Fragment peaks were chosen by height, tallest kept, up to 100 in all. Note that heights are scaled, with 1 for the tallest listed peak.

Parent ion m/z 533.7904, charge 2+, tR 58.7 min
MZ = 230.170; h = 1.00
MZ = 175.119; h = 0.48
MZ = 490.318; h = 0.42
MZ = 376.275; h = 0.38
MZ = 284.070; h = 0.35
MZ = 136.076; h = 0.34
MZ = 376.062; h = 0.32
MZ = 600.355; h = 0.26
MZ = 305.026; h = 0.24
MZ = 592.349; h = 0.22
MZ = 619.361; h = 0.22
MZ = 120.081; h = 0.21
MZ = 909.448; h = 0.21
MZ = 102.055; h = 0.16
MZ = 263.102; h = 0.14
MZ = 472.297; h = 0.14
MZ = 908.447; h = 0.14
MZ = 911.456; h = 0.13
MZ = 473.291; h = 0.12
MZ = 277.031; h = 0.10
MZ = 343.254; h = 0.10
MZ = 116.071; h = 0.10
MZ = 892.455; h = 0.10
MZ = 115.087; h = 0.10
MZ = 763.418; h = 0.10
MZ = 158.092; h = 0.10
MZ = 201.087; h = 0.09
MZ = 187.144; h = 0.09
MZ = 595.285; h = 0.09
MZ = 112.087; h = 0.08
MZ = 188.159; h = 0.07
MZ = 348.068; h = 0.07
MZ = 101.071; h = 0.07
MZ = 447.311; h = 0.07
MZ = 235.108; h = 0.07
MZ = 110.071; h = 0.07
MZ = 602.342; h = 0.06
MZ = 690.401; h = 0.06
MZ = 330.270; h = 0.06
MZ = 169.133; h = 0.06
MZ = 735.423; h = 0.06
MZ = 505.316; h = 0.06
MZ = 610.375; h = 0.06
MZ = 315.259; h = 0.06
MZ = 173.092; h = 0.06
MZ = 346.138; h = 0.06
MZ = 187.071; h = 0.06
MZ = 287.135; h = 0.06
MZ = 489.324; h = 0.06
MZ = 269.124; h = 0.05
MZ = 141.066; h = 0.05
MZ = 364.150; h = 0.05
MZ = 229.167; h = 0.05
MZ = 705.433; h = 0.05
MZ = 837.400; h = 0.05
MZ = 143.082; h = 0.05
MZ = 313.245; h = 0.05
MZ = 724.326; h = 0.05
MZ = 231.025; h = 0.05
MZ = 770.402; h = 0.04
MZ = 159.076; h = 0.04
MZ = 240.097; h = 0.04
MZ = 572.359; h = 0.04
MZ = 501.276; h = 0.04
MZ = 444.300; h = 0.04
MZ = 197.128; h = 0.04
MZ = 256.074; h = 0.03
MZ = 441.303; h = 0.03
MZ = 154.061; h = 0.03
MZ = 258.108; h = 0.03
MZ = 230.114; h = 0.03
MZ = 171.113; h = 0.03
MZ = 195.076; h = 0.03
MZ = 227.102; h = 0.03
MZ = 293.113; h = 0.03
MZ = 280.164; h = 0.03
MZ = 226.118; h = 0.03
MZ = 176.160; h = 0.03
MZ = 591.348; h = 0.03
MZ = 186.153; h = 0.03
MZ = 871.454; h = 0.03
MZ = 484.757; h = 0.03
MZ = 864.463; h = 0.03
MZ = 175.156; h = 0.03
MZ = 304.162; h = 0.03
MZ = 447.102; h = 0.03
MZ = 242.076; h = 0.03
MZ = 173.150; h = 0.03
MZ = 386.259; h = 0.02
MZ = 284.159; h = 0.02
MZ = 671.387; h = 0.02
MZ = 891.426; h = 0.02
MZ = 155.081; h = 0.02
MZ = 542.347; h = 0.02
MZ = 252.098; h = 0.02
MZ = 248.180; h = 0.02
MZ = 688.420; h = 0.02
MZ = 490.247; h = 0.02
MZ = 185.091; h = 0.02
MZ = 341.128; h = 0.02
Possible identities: no reliable match
Observed mass: 1065.566 Da

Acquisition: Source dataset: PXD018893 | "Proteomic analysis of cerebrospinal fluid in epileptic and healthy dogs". Sample: Canis lupus familiaris. Sample conditions: material: cerebrospinal fluid. The proteins were cleaved with trypsin. Spectra from Q Exactive Plus.